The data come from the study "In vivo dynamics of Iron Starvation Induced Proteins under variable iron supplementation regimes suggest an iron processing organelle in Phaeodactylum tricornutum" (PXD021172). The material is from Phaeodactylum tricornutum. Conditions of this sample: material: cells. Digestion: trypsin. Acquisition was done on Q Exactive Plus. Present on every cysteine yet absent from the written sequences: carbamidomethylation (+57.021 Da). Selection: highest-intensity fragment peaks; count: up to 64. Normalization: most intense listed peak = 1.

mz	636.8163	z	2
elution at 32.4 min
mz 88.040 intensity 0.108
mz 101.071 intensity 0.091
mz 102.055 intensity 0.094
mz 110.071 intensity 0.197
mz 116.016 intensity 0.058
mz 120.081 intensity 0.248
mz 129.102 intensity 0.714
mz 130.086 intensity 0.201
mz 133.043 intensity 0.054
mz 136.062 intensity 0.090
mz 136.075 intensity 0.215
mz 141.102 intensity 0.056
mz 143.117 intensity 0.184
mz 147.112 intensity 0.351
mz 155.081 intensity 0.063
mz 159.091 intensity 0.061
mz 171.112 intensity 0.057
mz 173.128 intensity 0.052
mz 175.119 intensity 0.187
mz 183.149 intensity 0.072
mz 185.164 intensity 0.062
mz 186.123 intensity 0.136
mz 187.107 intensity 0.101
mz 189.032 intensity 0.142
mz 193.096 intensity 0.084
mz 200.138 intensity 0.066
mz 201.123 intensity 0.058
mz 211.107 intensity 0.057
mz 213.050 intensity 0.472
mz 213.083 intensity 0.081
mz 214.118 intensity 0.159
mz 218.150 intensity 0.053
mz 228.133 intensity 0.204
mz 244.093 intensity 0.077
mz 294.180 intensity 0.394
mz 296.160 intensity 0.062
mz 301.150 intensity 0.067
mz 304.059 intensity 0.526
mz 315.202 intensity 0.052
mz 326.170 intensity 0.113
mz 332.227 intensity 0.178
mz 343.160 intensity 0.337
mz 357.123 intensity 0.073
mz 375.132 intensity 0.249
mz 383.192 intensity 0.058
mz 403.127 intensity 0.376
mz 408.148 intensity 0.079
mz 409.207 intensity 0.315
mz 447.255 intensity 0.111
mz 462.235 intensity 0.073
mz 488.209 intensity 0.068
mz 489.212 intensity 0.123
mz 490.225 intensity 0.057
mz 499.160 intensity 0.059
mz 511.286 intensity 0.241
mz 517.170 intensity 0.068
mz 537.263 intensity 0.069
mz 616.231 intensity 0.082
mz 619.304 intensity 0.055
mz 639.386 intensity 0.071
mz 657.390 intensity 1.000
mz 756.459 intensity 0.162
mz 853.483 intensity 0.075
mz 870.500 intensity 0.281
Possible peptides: {"(fo)-CDVNVPLDGKK": "90%"}
Mods: formylation on the N-terminus
Chemical formula: C53H89N15O19S
Precursor error: +0.0 ppm
Matched intensity: 51%
Bond coverage: 8 of 10
Organism: Phaeodactylum tricornutum
Precursor neutral mass: 1271.618 Da
Labelled peaks: 88.040 is D immonium | 129.102 is y1-H2O | 130.086 is y1-NH3 | 133.043 is C(cam) immonium | 147.112 is y1 | 189.032 is b1 | 301.150 is int. DGK | 304.059 is b2 | 315.202 is y3-NH3 | 326.170 is int. PLD | 332.227 is y3 | 375.132 is a3 | 383.192 is int. PLDG | 403.127 is b3 | 447.255 is y4 | 499.160 is b4-H2O | 511.286 is int. PLDGK | 517.170 is b4 | 616.231 is b5 | 639.386 is y6-H2O | 657.390 is y6 | 756.459 is y7 | 870.500 is y8